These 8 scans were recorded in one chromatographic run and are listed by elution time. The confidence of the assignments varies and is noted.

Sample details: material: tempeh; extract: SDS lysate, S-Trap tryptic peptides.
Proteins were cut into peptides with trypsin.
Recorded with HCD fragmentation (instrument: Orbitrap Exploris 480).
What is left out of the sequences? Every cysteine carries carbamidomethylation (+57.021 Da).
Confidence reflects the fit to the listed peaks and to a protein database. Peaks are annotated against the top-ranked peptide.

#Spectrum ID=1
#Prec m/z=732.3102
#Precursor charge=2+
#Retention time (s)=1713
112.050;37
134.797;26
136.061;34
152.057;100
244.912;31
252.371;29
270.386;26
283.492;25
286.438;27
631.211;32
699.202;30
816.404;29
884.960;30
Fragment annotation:
816.40	y6
Possible sequences:
  [Acetyl]-M[Oxidation]VDEDHLEDFR, probability 0.40
  none of these, probability 0.60

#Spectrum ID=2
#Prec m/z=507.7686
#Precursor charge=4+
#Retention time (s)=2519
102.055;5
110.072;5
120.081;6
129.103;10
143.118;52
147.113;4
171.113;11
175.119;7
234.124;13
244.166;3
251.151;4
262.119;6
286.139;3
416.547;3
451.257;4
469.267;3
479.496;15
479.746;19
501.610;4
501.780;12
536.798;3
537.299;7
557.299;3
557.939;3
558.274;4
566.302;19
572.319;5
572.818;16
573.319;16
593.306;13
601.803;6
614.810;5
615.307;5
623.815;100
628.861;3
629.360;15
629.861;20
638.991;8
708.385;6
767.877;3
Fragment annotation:
147.11	y1 +K
244.17	y2 +P
171.11	b2 +GI
129.10	y1-H2O
143.12	a2
102.06	imm E
110.07	imm H
120.08	imm F
Possible sequences:
  GIESLDLSNNSFHLGSIPK, probability 0.60
  none of these, probability 0.40

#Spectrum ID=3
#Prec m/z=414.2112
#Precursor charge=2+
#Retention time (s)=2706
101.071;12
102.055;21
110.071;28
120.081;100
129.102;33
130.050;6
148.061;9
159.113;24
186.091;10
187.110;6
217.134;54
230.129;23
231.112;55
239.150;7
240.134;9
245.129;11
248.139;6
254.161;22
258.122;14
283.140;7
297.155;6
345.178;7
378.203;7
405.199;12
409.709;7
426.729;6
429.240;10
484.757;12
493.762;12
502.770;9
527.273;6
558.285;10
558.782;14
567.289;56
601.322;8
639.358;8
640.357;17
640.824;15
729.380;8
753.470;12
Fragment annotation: none made
Possible sequences: none found

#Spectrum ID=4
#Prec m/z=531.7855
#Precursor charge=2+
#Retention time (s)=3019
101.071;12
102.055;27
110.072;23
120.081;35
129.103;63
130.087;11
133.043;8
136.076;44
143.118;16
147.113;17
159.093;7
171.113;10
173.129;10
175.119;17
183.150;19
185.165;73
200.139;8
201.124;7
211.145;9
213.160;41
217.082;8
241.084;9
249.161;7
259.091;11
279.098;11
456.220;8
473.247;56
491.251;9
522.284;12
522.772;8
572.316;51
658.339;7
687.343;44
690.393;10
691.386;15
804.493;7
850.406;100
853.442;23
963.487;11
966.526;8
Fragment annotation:
175.12	y1 +R
473.25	y4 +PNS
572.32	y5 +V
687.34	y6 +D
850.41	y7 +Y
963.49	y8 +L
213.16	b2 +VL
491.25	b4 +YD
456.22	y4-NH3
185.17	a2
279.10	int YD
136.08	imm Y
Possible sequences:
  VLYDVPNSR, probability 0.98

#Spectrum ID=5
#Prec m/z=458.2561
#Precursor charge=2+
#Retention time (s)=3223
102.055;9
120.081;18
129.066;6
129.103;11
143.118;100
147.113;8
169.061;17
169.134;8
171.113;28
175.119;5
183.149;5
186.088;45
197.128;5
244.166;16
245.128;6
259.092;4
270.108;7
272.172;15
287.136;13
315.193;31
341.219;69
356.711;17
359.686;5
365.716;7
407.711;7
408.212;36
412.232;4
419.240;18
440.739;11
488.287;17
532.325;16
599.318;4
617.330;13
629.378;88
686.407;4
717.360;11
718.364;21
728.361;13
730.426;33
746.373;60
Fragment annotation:
175.12	y1 +R
272.17	y2 +P
419.24	y3 +F
532.33	y4 +L
629.38	y5 +P
315.19	y5(2+)
730.43	y6 +T
365.72	y6(2+)
186.09	b2 +GQ
287.14	b3 +T
356.71	y6-H2O(2+)
169.06	b2-NH3
270.11	b3-NH3
245.13	int FP
120.08	imm F
Possible sequences:
  GQTPLFPR, probability 0.95

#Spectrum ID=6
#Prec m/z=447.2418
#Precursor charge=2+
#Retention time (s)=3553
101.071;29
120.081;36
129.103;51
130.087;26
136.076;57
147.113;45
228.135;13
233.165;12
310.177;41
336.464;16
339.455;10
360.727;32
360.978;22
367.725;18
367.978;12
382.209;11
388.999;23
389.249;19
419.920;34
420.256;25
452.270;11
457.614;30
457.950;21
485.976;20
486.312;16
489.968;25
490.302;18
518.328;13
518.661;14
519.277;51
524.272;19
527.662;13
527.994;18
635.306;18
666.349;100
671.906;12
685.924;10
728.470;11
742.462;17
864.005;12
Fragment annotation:
147.11	y1 +K
519.28	y5
666.35	y6 +F
228.14	b3 +GGL
129.10	y1-H2O
130.09	y1-NH3
120.08	imm F
Possible sequences:
  GGLFGDSIK, probability 0.70
  none of these, probability 0.30

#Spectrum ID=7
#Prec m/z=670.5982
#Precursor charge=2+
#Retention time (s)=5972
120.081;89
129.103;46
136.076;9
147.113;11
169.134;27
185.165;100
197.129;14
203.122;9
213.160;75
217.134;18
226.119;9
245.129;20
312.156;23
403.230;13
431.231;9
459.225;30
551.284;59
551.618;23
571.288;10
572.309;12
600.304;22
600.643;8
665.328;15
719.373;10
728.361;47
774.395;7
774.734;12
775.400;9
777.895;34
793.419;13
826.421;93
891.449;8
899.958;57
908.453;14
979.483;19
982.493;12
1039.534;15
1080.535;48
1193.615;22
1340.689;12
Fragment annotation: none made
Possible sequences: unknown

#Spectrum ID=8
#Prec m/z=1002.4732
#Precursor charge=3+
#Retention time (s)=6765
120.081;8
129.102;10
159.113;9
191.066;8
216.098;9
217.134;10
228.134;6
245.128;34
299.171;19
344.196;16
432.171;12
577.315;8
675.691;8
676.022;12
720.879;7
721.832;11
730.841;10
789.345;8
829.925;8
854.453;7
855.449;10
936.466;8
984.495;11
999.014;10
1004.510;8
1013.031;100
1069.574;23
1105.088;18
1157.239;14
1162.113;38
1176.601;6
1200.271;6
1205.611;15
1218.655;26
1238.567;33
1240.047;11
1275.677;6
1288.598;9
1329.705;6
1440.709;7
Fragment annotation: none made
Possible sequences: no peptide assigned